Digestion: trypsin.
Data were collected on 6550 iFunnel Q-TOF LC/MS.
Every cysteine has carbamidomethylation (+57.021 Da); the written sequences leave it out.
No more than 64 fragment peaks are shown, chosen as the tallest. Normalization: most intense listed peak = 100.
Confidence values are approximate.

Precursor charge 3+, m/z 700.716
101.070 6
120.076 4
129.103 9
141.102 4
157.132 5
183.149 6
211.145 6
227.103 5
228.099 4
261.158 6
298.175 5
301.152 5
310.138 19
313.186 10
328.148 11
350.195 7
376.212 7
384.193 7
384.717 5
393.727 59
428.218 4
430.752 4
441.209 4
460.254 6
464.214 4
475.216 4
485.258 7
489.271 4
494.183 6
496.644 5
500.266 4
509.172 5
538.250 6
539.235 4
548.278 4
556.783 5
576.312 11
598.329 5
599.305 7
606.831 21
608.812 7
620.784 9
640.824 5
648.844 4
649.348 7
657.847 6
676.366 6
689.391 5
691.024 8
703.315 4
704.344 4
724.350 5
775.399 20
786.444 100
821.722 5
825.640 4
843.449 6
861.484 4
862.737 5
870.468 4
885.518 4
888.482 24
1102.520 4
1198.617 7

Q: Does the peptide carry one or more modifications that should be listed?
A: No, none to report.

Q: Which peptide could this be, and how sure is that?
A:
#1 IAQFLSDIPETVPLSTVNR 99%

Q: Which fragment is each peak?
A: 101.070 -> imm(Q); 157.132 -> a2; 183.149 -> internal-IP-CO; 211.145 -> internal-IP; 227.103 -> internal-PE; 261.158 -> internal-FL; 298.175 -> internal-TVP; 310.138 -> internal-PET-H2O; 313.186 -> b3; 328.148 -> internal-PET; 384.717 -> y7-H2O++; 393.727 -> y7++; 460.254 -> b4; 489.271 -> y4; 576.312 -> y5; 606.831 -> y11++; 689.391 -> y6; 775.399 -> b7; 786.444 -> y7; 870.468 -> b8-H2O; 885.518 -> y8; 888.482 -> b8

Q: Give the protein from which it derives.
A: 3-ketoacyl-CoA thiolase, peroxisomal (ACAA1, P09110), residues 103 to 121.